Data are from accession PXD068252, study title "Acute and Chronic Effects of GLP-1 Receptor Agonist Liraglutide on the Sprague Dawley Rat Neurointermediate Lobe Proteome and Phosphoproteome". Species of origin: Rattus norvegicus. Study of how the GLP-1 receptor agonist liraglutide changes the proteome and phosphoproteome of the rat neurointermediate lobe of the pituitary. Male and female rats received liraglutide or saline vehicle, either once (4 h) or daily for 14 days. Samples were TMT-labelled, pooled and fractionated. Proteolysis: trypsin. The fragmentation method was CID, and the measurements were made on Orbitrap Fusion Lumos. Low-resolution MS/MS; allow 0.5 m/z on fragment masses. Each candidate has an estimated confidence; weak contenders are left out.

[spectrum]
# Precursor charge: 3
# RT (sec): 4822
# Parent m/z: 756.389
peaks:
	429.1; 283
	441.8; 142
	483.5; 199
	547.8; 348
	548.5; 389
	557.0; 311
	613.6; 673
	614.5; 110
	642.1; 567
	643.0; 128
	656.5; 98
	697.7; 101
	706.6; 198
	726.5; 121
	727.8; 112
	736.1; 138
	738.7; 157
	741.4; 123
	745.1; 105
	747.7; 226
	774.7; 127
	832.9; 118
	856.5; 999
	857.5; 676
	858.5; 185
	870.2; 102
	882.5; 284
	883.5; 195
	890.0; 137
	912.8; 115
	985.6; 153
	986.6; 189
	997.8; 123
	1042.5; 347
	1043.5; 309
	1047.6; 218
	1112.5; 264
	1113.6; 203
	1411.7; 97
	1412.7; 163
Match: [TMTpro]-EEYGVTELGEPNNSAVVR
Confidence: 90%
Chemical formula: C91[13C]7H156N24[15N]2O35 | Theoretical neutral mass: 2266.1402 Da | Explained intensity: 60% | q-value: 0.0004 | Protein match: Interferon-inducible protein 16 (Ifitm2, F7EN36) | Protein positions: 24-41 | Taxon: Rattus norvegicus | Observed mass: 2266.145 Da | Order not fixed by the main ion series: E1-V5, T6-E7, P11-S14, A15-V16, V17-R18
Annotated peaks: 429.1 [y8^2+], 441.8 [b5^2+], 557.0 [b7^2+], 613.6 [b8^2+], 642.1 [b9^2+], 706.6 [b10^2+], 741.4 [y7-H2O], 856.5 [y8], 857.5 [y8 M+1], 882.5 [b5], 883.5 [b5 M+1], 912.8 [b14^2+], 985.6 [y9], 997.8 [b16^2+], 1042.5 [y10], 1112.5 [b7], 1113.6 [b7 M+1], 1411.7 [b10]